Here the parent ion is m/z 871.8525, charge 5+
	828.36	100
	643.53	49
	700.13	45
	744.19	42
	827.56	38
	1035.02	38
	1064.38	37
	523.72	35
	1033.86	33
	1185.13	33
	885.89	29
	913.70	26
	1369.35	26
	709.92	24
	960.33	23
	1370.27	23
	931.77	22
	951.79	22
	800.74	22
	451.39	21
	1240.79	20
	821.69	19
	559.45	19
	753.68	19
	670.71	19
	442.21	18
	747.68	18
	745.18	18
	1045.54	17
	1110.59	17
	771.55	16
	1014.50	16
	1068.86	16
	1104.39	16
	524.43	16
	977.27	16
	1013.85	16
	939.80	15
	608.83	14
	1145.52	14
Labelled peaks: 451.39 y1; 523.72 y3^2; 559.45 y4^2; 608.83 y5^2; 442.21 b1; 753.68 b4; 670.71 b9^2; 744.19 b10^2; 800.74 b11^2; 939.80 b13^2
Top candidate: (itraq8)-HVVLDEVDQM(ox)LDM(diox)GFADQVEEILC(cam)VAYK(itraq8)K(itraq8)
How sure: 30%

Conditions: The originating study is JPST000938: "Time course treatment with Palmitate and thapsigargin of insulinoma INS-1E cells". The sample material stems from Rattus rattus. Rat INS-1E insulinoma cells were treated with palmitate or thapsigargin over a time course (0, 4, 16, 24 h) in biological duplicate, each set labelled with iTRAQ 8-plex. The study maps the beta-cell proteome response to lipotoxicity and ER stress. Peptides were produced with trypsin as the protease. For these measurements the instrument was LTQ Orbitrap Velos and fragmentation was done by CID. Fragment masses are of low resolution, good to about 0.5 m/z.